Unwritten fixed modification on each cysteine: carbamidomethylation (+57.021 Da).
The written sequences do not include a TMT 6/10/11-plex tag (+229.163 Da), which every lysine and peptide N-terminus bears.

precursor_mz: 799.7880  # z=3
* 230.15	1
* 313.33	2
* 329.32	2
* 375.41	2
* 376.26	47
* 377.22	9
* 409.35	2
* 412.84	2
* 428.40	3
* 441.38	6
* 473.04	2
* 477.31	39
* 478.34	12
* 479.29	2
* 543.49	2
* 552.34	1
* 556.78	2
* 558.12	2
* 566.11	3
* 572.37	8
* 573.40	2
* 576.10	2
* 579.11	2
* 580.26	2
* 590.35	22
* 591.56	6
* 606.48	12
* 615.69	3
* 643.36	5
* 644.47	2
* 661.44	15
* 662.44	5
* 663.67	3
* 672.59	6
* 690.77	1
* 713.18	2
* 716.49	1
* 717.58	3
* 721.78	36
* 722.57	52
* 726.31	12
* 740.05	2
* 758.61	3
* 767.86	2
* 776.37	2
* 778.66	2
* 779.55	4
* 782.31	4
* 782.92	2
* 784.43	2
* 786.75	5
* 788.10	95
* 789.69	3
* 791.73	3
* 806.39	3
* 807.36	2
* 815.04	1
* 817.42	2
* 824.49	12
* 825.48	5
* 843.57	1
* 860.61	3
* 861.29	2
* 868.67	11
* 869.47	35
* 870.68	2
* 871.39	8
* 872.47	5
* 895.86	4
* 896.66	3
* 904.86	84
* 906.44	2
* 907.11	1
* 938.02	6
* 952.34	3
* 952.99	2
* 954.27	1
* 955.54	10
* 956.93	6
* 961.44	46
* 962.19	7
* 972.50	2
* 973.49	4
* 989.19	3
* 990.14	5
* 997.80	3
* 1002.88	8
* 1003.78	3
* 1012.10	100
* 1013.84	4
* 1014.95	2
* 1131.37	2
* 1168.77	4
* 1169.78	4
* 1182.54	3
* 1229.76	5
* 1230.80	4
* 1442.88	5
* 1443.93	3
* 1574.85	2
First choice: VVN(+0.98)TNITGTVNVMYALTK [likely, 65%]; or VVNTN(+0.98)ITGTVNVMYALTK [long shot, 30%]
Positional isomers that this scan does not fully resolve.
Source protein: 40S ribosomal protein S18 (PAPYR_10026, A0ABQ8U6V7); Protein's organism: Paratrimastix pyriformis; Precursor neutral mass: 2396.342 Da
Assignments, taking the likeliest candidate:
376.26  y1
377.22  y1 isotope
428.40  b2
477.31  y2
478.34  y2 isotope
572.37  y3-H2O
590.35  y3
606.48  b10-H2O 2+
643.36  y4-H2O
661.44  y4
662.44  y4 isotope
672.59  b11 2+
721.78  b12 2+
806.39  y5-H2O
807.36  y5-H2O isotope
824.49  y5
825.48  y5 isotope
868.67  y14-H2O 2+ or b14 2+
871.39  b6
872.47  b6 isotope
904.86  b15 2+
955.54  y6
961.44  b16 2+
972.50  b7
1002.88  b17-H2O 2+ or b17-NH3 2+
1168.77  y8
1229.76  b10
1230.80  b10 isotope
1442.88  b12
1443.93  b12 isotope

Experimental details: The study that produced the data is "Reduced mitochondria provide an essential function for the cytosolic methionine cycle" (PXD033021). In terms of species, the sample is from Paratrimastix pyriformis. Experimental condition: material: cells; tmt channels: differential centrifugation subcellular fractions (LOPIT). The digesting enzyme was trypsin. The mass spectrometer used was Orbitrap Fusion, with CID as the fragmentation method. Fragment m/z values are accurate only to about 0.5.